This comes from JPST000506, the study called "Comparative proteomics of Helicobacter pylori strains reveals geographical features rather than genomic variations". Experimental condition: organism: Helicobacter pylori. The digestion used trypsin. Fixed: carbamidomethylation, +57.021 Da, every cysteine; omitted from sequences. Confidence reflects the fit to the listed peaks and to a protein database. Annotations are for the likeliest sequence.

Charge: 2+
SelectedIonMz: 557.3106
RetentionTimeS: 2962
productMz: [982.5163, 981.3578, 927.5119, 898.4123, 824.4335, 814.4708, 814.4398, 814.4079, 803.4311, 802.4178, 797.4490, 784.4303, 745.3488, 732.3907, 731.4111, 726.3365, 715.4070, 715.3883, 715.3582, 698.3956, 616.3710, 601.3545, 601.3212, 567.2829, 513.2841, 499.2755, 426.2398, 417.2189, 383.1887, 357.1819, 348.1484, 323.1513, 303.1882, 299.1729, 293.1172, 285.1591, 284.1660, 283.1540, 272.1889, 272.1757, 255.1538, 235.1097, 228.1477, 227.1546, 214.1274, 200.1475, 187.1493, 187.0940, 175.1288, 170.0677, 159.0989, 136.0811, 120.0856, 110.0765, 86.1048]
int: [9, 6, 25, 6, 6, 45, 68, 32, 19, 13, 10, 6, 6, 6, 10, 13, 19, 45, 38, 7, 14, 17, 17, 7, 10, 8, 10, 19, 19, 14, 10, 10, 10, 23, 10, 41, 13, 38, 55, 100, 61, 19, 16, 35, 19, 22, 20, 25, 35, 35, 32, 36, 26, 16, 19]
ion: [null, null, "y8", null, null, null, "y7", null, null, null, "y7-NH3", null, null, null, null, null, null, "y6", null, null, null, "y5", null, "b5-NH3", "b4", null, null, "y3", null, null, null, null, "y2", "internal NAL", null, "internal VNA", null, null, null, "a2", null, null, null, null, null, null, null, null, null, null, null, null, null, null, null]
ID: WIVNALNQR
Certainty: 99%
Modifications: none; Chemical formula: C50H80N16O13; Backbone bonds with an ion: 6 of 8; Precursor neutral mass: 1112.607 Da; Order not shown by the fragments: A5-L6, Q8-R9